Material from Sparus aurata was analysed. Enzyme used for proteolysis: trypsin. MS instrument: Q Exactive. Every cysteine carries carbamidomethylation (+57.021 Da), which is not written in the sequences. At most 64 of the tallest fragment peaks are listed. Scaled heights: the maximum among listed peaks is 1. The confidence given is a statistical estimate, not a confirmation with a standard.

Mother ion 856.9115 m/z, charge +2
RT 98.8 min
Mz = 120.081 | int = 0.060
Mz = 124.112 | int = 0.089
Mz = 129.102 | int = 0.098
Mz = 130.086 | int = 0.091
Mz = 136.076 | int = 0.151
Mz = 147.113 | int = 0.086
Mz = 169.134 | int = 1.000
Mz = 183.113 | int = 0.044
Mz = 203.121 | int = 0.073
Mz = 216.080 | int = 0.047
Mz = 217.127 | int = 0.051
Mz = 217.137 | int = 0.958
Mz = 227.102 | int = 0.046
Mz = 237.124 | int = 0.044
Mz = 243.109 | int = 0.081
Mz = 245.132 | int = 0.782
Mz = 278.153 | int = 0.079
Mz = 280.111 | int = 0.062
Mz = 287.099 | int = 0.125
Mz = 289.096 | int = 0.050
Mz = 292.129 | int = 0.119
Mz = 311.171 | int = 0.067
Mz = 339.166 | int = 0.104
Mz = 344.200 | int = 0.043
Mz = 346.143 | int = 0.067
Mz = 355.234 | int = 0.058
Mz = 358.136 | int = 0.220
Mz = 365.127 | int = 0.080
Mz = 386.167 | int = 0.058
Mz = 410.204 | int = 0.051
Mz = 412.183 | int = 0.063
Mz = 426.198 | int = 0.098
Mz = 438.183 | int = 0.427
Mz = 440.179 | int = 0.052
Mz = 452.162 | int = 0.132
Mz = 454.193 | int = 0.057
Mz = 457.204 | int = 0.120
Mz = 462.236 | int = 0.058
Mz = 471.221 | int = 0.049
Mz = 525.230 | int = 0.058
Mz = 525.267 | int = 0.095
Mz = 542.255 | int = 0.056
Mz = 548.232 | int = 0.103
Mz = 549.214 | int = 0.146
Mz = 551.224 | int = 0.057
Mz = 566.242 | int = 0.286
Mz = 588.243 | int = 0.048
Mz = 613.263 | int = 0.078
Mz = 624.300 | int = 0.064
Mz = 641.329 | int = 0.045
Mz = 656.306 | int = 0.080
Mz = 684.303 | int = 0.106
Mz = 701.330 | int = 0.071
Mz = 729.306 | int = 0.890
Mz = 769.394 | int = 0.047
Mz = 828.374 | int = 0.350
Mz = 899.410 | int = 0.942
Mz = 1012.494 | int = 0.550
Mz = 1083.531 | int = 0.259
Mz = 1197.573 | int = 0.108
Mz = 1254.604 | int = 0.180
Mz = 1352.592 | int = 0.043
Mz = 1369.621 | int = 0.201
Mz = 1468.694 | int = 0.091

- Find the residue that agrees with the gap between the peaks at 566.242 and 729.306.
  The residue matching the gap of 163.064 is tyrosine (Y), residue mass 163.063.

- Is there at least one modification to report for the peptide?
  Modifications to report: none.

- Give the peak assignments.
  {"y1-H2O": 129.102, "y1-NH3": 130.086, "immonium Y": 136.076, "y1": 147.113, "a2": 217.137, "internal-GNA": 243.109, "b2": 245.132, "y2": 278.153, "internal-DGN": 287.099, "internal-QC": 289.096, "internal-YQ": 292.129, "b3": 344.200, "internal-MVD": 346.143, "internal-AIAV": 355.234, "internal-DGNA": 358.136, "internal-VDGN": 386.167, "y3": 438.183, "internal-YQC": 452.162, "internal-AVYQ": 462.236, "y4-H2O": 548.232, "y4-NH3": 549.214, "internal-VYQC": 551.224, "y4": 566.242, "b6-NH3": 613.263, "b7-NH3": 684.303, "b7": 701.330, "y5": 729.306, "y6": 828.374, "y7": 899.410, "y8": 1012.494, "y9": 1083.531, "y10": 1197.573, "y11": 1254.604, "y12-NH3": 1352.592, "y12": 1369.621, "y13": 1468.694}

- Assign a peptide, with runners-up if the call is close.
  1) LMVDGNAIAVYQCMK (0.99)

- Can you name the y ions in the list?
  y1, y2, y3, y4, y5, y6, y7, y8, y9, y10, y11, y12 and y13.

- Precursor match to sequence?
  Using the theoretical m/z of 856.9121, one obtains an error of -0.7 ppm.

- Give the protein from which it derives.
  Glyceraldehyde-3-phosphate dehydrogenase (GAPDHS, A0A671WFH9), residues 66 to 80.